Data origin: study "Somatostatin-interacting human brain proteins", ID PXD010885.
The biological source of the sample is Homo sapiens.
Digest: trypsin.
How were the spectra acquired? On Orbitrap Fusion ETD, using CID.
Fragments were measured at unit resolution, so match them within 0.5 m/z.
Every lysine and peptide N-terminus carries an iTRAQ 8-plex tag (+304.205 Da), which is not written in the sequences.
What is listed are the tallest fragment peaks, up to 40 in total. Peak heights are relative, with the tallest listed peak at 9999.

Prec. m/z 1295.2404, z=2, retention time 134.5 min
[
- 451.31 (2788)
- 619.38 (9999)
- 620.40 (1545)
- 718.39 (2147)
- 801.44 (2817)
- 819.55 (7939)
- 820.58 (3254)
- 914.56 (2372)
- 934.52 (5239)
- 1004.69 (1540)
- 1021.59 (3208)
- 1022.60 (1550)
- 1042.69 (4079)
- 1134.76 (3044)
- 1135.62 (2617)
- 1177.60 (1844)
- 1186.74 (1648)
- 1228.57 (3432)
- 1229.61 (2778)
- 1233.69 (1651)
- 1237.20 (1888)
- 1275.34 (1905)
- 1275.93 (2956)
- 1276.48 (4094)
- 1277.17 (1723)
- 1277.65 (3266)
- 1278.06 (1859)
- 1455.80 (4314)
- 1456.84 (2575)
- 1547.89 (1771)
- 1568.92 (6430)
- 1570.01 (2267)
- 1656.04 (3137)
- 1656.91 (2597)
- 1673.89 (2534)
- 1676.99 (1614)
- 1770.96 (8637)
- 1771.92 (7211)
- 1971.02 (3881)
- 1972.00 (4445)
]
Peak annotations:
y1 +K	451.31
y3 +PA	619.38
y4 +V	718.39
y5 +T	819.55
y6 +N(deam)	934.52
y7 +S	1021.59
y8 +L	1134.76
y9 +V	1233.69
y11 +WQ	1547.89
b5	801.44
b6 +L	914.56
b7 +Q	1042.69
b8 +W	1228.57
b10 +QV	1455.80
b11 +L	1568.92
b12 +S	1656.04
b13 +N(deam)	1770.96
b15 +TV	1971.02
y3 iso1	620.40
y5 iso1	820.58
y7 iso1	1022.60
y8 iso1	1135.62
b8 iso1	1229.61
b10 iso1	1456.84
b11 iso1	1570.01
b12 iso1	1656.91
b13 iso1	1771.92
b15 iso1	1972.00
Plausible peptides: {"SPAQILQWQVLSN(deam)TVPAK": "high"}
Modified residues: deamidation on N13 | Chemical formula: C104[13C]14H193N29[15N]2O33 | Monoisotopic mass: 2588.4787 Da | Precursor mass error: -4.8 ppm | Share of listed intensity explained: 80% | Backbone bonds with an ion: 12 of 17 | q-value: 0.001 | Measured neutral mass: 2588.466 Da | Residues whose order the peaks leave open: S1-I5, P16-A17